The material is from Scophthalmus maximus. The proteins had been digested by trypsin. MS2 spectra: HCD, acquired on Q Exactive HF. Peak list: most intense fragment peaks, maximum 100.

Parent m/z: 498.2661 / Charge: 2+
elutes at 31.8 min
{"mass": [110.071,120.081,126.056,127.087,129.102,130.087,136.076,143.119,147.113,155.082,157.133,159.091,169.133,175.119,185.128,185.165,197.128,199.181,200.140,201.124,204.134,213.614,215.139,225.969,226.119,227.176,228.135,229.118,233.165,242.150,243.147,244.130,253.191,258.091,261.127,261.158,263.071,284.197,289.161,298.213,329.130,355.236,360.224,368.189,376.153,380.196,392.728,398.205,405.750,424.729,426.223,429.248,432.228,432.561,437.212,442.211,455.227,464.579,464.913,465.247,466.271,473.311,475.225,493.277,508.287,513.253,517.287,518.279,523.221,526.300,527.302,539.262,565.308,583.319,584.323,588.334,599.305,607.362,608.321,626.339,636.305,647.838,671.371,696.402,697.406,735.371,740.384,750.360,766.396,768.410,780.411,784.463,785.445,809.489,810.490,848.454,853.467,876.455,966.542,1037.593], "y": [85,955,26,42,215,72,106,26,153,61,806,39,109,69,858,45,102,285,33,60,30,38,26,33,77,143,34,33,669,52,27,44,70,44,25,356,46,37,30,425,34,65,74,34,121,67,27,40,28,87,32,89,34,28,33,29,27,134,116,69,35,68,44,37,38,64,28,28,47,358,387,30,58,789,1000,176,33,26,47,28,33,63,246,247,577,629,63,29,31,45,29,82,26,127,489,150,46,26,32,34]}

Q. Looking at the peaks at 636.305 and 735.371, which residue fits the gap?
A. The step is 99.066; valine (V) has residue mass 99.068 and matches it.

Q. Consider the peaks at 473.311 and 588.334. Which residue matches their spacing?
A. The interval measures 115.023 and matches aspartate (D), residue mass 115.027.

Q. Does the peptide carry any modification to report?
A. Yes. Modification(s): oxidation on M3.

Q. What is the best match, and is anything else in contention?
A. FLM[Oxidation]DLVNK
ID confidence: high

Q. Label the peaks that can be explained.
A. 147.11 y1, 360.22 y3, 473.31 y4, 588.33 y5, 368.19 y6++, 848.45 y7, 424.73 y7++, 261.16 b2, 523.22 b4, 636.31 b5, 735.37 b6, 129.10 y1-H2O, 130.09 y1-NH3, 244.13 y2-NH3, 671.37 y6-CH4SO, 243.15 b2-H2O, 233.17 a2, 380.20 a3, 376.15 internal LM[Oxidation]D, 475.23 internal M[Oxidation]DLV, 120.08 Imm-F
Likely also present: AILLGPPGAGK (2+), giving 185.13 b2, 204.13 y2, 298.21 b3, 429.25 y5, 526.30 y6, 583.32 y7, 696.40 y8, 809.49 y9